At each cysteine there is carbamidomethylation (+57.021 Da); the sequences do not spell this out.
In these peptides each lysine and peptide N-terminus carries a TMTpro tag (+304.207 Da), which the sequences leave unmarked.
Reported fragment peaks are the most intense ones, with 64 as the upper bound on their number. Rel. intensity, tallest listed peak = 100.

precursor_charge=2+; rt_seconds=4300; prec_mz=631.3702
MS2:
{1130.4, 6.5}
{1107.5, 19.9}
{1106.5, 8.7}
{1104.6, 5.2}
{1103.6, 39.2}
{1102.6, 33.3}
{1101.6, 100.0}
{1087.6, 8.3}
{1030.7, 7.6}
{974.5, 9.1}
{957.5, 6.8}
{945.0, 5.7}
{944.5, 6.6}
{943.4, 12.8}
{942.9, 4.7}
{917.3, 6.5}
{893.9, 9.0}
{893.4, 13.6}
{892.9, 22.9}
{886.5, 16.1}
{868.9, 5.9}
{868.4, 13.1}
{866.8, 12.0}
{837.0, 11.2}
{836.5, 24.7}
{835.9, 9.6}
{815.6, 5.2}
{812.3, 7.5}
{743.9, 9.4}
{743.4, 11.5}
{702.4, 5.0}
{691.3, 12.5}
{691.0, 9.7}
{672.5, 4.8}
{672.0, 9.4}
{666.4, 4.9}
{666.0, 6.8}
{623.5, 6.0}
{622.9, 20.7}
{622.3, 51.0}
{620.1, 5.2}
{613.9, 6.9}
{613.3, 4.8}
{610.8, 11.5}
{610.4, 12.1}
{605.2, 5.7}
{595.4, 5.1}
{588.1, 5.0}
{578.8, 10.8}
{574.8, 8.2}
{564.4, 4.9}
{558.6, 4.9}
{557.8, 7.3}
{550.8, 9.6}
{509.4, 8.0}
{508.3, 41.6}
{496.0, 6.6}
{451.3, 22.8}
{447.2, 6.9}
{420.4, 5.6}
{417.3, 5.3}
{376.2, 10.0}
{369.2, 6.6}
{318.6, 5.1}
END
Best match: AALNGWGIR
Conf.: 90%
Formula: C51[13C]7H93N15[15N]2O14
Precursor mass error: -0.4 ppm
Explained intensity: 15%
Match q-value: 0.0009
Protein: Serine phosphatase RsbU, regulator of sigma subunit (KY5_6159, A0A291QI28)
Position in protein: 10-18
Species: Streptomyces formicae
Observed mass: 1260.726 Da
Stretches of unproven order: N4-G7
Assignments:
ion	m/z
y6	702.4
y7 +L	815.6
y8 +A	886.5
b1 +A	376.2
b2 +A	447.2
b7	974.5
b8 +I	1087.6
b7-NH3	957.5
parent-H2O++	622.3

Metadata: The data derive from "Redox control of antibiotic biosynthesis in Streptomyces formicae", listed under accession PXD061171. Species: Streptomyces formicae. Sample conditions: material: whole-cell biomass; medium: SFM agar; time: 5 days growth. enzyme=trypsin. Mass spectrometer Orbitrap Eclipse, fragmentation CID. Fragment m/z values are accurate only to about 0.5.